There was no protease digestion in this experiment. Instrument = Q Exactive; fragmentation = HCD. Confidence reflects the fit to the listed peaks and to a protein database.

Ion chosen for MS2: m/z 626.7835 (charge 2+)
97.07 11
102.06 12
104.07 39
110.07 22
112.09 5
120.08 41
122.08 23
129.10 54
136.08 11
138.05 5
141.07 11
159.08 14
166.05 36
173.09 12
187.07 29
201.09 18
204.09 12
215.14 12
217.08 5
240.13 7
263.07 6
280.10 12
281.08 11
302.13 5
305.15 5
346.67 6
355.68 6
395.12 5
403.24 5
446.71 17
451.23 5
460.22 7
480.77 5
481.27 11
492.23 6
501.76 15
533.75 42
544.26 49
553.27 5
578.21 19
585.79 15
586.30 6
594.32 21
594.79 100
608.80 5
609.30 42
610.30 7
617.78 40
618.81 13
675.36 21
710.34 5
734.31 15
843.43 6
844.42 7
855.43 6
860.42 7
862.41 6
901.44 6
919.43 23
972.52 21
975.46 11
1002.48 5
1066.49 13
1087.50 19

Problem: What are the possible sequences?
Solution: GEFGKRPAEDM(ox)
Chance of being right: 0.98
Other candidates: none in contention

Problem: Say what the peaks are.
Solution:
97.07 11 ?
102.06 12 Imm-E
104.07 39 ?
110.07 22 ?
112.09 5 Imm-R-NH3
120.08 41 Imm-F
122.08 23 ?
129.10 54 ?
136.08 11 ?
138.05 5 ?
141.07 11 ?
159.08 14 a2+
166.05 36 y1+
173.09 12 ?
187.07 29 b2+
201.09 18 ?
204.09 12 ?
215.14 12 ?
217.08 5 y2-CH4SO+
240.13 7 ?
263.07 6 y2-H2O+
280.10 12 ?
281.08 11 y2+
302.13 5 ?
305.15 5 ?
346.67 6 ?
355.68 6 ?
395.12 5 ?
403.24 5 ?
446.71 17 ?
451.23 5 ?
460.22 7 y8++
480.77 5 ?
481.27 11 ?
492.23 6 ?
501.76 15 y9-CH4SO++
533.75 42 y9++
544.26 49 b10++
553.27 5 ?
578.21 19 y5+
585.79 15 ?
586.30 6 ?
594.32 21 ?
594.79 100 parent-CH4SO++
608.80 5 ?
609.30 42 ?
610.30 7 ?
617.78 40 parent-H2O++
618.81 13 ?
675.36 21 b6+
710.34 5 ?
734.31 15 y6+
843.43 6 ?
844.42 7 ?
855.43 6 y8-CH4SO+
860.42 7 ?
862.41 6 y7+
901.44 6 ?
919.43 23 y8+
972.52 21 ?
975.46 11 ?
1002.48 5 ?
1066.49 13 y9+
1087.50 19 b10+

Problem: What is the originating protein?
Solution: Heterogeneous nuclear ribonucleoprotein K (HNRNPK, P61978), residues 17 to 27.

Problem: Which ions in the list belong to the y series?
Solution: y1, y2, y5, y6, y7, y8 and y9.

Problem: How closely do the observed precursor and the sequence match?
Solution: Computed m/z 626.7850, giving -2.3 ppm error.

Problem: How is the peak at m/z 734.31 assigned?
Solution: The signal at m/z 734.31 is annotated y6+: the last 6 residues (RPAEDM), charge 1+.